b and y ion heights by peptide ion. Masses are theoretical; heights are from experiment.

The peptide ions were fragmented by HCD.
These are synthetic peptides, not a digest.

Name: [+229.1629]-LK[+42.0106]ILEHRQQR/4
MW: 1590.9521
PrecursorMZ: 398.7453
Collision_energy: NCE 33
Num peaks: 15
175.1190 190 y1
242.1369 50 y5 3+
257.1835 140 b2 2+
294.1722 60 y4 2+
303.1775 50 y2
322.8458 20 y7 3+
343.2543 350 b1
362.7017 759 y5 2+
427.2230 529 y6 2+
431.2361 110 y3
483.7650 999 y7 2+
513.3598 919 b2
540.3071 270 y8 2+
626.4438 210 b3
739.5280 10 b4

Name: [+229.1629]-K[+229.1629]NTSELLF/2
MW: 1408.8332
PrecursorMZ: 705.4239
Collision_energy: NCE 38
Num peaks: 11
166.0863 30 y1
279.1703 30 y2
445.2790 130 b4 2+
509.8003 999 b5 2+
566.3423 320 b6 2+
587.4281 20 b1
622.8843 60 b7 2+
701.4710 10 b2
889.5507 20 b4
1018.5933 70 b5
1131.6774 20 b6

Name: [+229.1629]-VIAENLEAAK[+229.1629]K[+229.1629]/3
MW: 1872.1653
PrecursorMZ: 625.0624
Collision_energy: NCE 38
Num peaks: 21
329.2386 999 b1
376.2757 500 y1
402.7890 200 y3 2+
438.3076 699 y4 2+
442.3227 500 b2
502.8289 200 y5 2+
513.3598 300 b3
559.3709 100 y6 2+
616.3923 300 y7 2+
642.4024 400 b4
680.9136 200 y8 2+
716.4322 500 y9 2+
733.5336 100 y2
749.4557 200 b10 2+
756.4453 400 b5
772.9742 599 y10 2+
804.5707 200 y3
869.5294 200 b6
875.6078 200 y4
998.5720 200 b7
1004.6505 100 y5

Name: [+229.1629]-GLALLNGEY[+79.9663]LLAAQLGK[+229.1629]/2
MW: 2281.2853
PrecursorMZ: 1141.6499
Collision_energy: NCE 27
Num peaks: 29
287.1917 110 b1
376.2757 460 y1
400.2757 390 b2
433.2972 809 y2
471.3128 619 b3
546.3813 480 y3
584.3969 799 b4
674.4398 460 y4
697.4810 999 b5
745.4769 490 y5
811.5239 749 b6
816.5141 579 y6
868.5453 130 b7
929.5981 210 y7
997.5880 230 b8
1042.6823 140 y8
1240.6177 100 b9
1285.7119 230 y9
1353.7017 180 b10
1466.7858 290 b11
1471.7759 470 y11
1537.8229 250 b12
1585.8188 420 y12
1608.8600 170 b13
1698.9030 220 y13
1736.9186 130 b14
1811.9869 110 y14
1850.0026 90 b15
1883.0240 80 y15